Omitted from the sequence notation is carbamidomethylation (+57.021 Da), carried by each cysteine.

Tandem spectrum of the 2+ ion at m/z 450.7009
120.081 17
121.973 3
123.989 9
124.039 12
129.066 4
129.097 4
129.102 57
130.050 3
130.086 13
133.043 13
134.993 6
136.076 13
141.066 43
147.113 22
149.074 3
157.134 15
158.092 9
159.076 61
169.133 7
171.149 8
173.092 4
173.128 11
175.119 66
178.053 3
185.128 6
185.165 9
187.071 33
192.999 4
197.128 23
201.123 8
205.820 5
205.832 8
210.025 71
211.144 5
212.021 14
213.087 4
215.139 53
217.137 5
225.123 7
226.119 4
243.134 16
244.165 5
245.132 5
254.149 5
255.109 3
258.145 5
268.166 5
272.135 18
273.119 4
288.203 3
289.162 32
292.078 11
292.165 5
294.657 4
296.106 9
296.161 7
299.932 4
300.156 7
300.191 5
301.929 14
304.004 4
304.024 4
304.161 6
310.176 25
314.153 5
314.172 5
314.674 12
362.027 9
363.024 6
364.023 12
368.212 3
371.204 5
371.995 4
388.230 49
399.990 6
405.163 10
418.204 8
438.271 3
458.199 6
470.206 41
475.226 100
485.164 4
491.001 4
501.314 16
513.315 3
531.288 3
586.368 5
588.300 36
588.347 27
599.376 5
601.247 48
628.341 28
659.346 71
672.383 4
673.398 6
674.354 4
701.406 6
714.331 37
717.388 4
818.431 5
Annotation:
147.113  y1
310.176  y2
470.206  y3
601.247  y4
714.331  y5
187.071  b2
300.156  b3
129.102  y1-H2O
130.086  y1-NH3
292.165  y2-H2O
159.076  a2
405.163  int. LMC
133.043  immonium C(cam)
136.076  immonium Y
Candidate peptides:
- GELMCYK (confident)
Mods: only the fixed ones | Precursor mass error: -1.0 ppm | Bond coverage: 5 of 6 | Measured neutral mass: 899.387 Da

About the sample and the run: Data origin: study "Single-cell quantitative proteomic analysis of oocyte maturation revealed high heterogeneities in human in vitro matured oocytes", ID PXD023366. The sample was sourced from Homo sapiens. Sample details: material: oocyte (single cell); time: germinal vesicle stage; treatment: none (immature). Protein digestion was performed with trypsin. Acquisition: HCD on Q Exactive HF.